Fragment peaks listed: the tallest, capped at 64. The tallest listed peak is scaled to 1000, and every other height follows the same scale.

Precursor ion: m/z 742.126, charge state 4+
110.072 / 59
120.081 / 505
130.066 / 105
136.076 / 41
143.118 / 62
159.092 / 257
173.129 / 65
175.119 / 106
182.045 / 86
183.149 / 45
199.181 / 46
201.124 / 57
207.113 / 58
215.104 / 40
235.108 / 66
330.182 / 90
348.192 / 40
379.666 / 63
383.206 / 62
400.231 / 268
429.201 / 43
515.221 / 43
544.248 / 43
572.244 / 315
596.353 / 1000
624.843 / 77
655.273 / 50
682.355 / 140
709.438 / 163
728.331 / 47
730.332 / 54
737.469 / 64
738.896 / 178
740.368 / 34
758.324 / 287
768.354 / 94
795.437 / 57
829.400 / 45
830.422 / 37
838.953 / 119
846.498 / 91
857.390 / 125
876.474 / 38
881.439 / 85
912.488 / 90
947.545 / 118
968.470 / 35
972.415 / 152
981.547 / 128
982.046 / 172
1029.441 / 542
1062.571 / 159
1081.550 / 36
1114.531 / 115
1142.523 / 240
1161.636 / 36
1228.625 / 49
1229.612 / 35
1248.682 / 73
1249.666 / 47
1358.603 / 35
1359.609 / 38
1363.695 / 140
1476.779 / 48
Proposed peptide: RGDNEWVDGIFSLIDSVDTHIPVPQR
Assignment confidence: secure, 99%
Modified residues: none | Monoisotopic mass: 2964.4730 Da | Intensity explained: 82% | Observed mass: 2964.475 Da
Assigned peaks:
ion	m/z
y1	175.119
y3	400.231
y5	596.353
y6	709.438
y7	846.498
y8	947.545
y9	1062.571
y10	1161.636
y11	1248.682
y11^2	624.843
y12	1363.695
y12^2	682.355
y13	1476.779
y13^2	738.896
y14^2	795.437
y15^2	838.953
y16^2	912.488
b5	572.244
b6	758.324
b6^2	379.666
b7	857.390
b7^2	429.201
b8	972.415
b9	1029.441
b9^2	515.221
b10	1142.523
y3-17	383.206
b12-17	1359.609
a5	544.248
a6	730.332
a7	829.400
a10	1114.531
internal-SL-28	173.129
internal-SL	201.124
internal-FS-28	207.113
internal-VD	215.104
internal-FS	235.108
internal-IFS-18	330.182
internal-IFS	348.192
Imm-H	110.072
Imm-F	120.081
Imm-W	159.092

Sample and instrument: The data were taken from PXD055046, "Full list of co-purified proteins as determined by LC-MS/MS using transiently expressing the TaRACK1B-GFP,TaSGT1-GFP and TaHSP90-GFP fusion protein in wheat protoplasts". Source organism: Triticum aestivum. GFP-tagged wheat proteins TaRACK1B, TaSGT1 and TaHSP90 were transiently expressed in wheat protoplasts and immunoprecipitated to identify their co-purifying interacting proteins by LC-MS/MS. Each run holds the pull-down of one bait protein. Conditions of this sample: material: protoplasts; genotype: transient expression of TaSGT1-GFP; treatment: bait TaSGT1-GFP; time: 16 h after transfection; extract: immunoprecipitation eluate. Protein cleavage by trypsin. The spectra were recorded with HCD fragmentation.